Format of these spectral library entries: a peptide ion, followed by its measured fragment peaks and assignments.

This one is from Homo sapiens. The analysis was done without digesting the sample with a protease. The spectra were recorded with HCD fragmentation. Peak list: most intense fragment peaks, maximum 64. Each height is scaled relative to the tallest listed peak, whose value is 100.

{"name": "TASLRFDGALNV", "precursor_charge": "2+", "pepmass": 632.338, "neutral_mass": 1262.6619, "masses": [102.542, 112.076, 118.087, 140.971, 145.097, 152.071, 153.343, 157.133, 168.062, 173.092, 186.124, 190.701, 198.077, 215.103, 221.128, 232.128, 261.160, 261.773, 261.937, 269.200, 271.037, 303.686, 312.020, 316.695, 329.699, 344.063, 360.560, 372.229, 372.583, 381.467, 385.239, 398.244, 401.389, 428.574, 437.723, 440.767, 443.328, 462.782, 466.071, 504.272, 529.314, 572.790, 589.319, 589.814, 591.286, 592.198, 623.336, 626.027, 626.355, 626.695, 627.019, 627.869, 747.395, 791.411, 848.438, 891.468, 919.464, 975.506, 1004.547, 1032.552, 1091.592, 1146.607, 1147.583, 1148.601], "heights": [7, 12, 14, 7, 32, 14, 7, 7, 7, 36, 7, 8, 28, 31, 14, 28, 10, 8, 7, 7, 7, 8, 7, 20, 7, 8, 7, 17, 7, 7, 18, 13, 7, 7, 7, 8, 8, 9, 8, 8, 8, 10, 8, 17, 8, 8, 13, 29, 31, 44, 16, 8, 12, 15, 26, 68, 100, 14, 65, 28, 16, 14, 44, 14], "annotation": ["", "", "y1", "", "a2", "", "", "", "", "b2", "", "", "", "y2-NH3", "", "y2", "", "", "", "", "", "", "", "", "", "", "", "", "", "", "", "y4-H2O", "", "", "y8-NH3++", "", "", "", "", "", "b5", "", "", "", "", "", "precursor-H2O++", "", "", "", "", "", "", "b7", "b8", "y8", "b9", "", "y9", "b10", "y10", "b11", "", ""]}
Confidence: 0.99

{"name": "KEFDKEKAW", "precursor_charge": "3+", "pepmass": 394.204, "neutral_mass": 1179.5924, "masses": [101.108, 102.055, 110.072, 120.081, 129.102, 130.065, 132.081, 136.076, 146.060, 155.118, 159.092, 170.061, 187.087, 188.071, 195.114, 199.108, 200.140, 205.097, 213.123, 218.150, 222.124, 226.118, 228.135, 231.113, 235.108, 240.134, 241.118, 244.129, 249.123, 258.145, 259.108, 263.102, 276.134, 293.161, 311.173, 329.184, 331.189, 367.522, 373.175, 388.186, 388.529, 404.231, 439.272, 457.281, 462.236, 487.270, 501.269, 502.230, 503.216, 518.255, 520.244, 533.269, 554.293, 572.308, 631.269, 661.374, 728.407, 743.345, 759.380, 776.399, 777.392, 830.415, 848.419, 1168.261], "heights": [4, 10, 3, 30, 100, 17, 5, 14, 8, 3, 66, 4, 4, 78, 5, 2, 4, 27, 15, 4, 2, 17, 5, 14, 4, 34, 17, 14, 20, 11, 5, 3, 9, 3, 7, 16, 4, 3, 4, 4, 2, 7, 4, 3, 3, 4, 3, 4, 8, 5, 10, 10, 4, 4, 10, 5, 2, 2, 5, 3, 6, 7, 5, 3], "annotation": ["a1", "immonium E", "", "immonium F", "", "", "", "", "", "", "immonium W", "", "y1-H2O", "", "", "", "", "y1", "", "", "", "", "", "", "", "b2-H2O", "b2-NH3", "", "", "b2", "", "", "y2", "", "int EKA-H2O", "int EKA", "y5++", "", "int DKE", "b3-NH3", "precursor-NH3+++", "y3", "", "int KEKA", "y7++", "", "int DKEK", "b4-H2O", "b4-NH3", "", "b4", "y4", "", "", "", "y5", "", "", "b6-H2O", "y6", "b6", "", "", ""]}
Confidence: 0.99